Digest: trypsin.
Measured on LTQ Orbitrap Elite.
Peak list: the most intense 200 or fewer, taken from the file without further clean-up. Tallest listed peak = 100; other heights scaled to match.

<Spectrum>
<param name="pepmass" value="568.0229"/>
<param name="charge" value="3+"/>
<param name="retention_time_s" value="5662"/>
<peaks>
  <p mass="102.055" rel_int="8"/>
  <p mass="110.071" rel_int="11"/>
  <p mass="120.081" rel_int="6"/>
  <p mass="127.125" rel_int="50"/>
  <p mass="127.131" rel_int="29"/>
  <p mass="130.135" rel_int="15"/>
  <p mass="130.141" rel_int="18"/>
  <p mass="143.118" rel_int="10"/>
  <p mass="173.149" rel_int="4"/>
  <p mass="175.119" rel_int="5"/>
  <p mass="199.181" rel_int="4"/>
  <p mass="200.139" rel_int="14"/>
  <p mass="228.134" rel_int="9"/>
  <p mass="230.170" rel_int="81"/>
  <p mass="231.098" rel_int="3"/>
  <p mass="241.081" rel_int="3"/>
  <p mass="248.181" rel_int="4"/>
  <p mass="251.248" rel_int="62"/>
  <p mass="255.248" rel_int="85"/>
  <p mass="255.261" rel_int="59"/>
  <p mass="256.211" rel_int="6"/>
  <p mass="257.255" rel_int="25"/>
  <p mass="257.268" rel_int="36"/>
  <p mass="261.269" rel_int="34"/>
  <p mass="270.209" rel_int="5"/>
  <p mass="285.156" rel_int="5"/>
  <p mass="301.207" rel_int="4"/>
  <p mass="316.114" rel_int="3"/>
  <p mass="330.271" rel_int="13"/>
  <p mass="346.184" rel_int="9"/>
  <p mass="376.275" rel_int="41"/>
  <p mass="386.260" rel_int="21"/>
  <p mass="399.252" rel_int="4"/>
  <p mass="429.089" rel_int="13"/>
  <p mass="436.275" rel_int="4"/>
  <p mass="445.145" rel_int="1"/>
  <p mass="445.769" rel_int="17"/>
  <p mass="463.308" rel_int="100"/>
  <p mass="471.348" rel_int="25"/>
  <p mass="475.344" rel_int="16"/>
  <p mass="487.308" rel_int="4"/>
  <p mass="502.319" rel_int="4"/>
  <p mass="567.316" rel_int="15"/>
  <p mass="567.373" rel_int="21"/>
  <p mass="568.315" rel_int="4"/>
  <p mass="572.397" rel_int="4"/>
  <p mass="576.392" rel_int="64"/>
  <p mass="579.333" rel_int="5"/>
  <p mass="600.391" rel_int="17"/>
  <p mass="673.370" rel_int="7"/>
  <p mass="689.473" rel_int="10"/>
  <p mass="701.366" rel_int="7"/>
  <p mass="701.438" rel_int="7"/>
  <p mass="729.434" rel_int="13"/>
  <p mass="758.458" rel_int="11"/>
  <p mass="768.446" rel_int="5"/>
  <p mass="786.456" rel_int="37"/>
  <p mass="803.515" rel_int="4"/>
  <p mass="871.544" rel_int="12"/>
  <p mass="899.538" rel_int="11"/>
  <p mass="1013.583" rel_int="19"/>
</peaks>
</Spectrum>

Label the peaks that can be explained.
y1 +K(tmt) at 376.275, y2 +S at 463.308, y3 +I at 576.392, y4 +I at 689.473, y5 +N at 803.515, b2 +LK(tmt) at 471.348, b3 +E at 600.391, b4 +E at 729.434, b5 +G at 786.456, b6 +L at 899.538, b7 +N at 1013.583, b5-H2O at 768.446, a3 at 572.397, a4 at 701.438, a5 at 758.458, a6 at 871.544, int(GLN) at 285.156, int(EEG) at 316.114, int(K(tmt)EEG) at 673.370, imm(E) at 102.055, intact tag at 230.170, reporter at 127.125, reporter at 127.131, reporter at 130.135, reporter at 130.141

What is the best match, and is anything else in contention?
LK(tmt)EEGLNIISK(tmt)
How sure: secure, 99%

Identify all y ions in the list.
y1, y2, y3, y4 and y5.

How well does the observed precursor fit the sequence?
Theory gives m/z 568.0220; the error is then +1.6 ppm.

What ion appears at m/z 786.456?
m/z 786.456 is due to b5, that is, the first 5 residues (LKEEG), charge 1+.

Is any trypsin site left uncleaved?
Uncut after K2; total 1.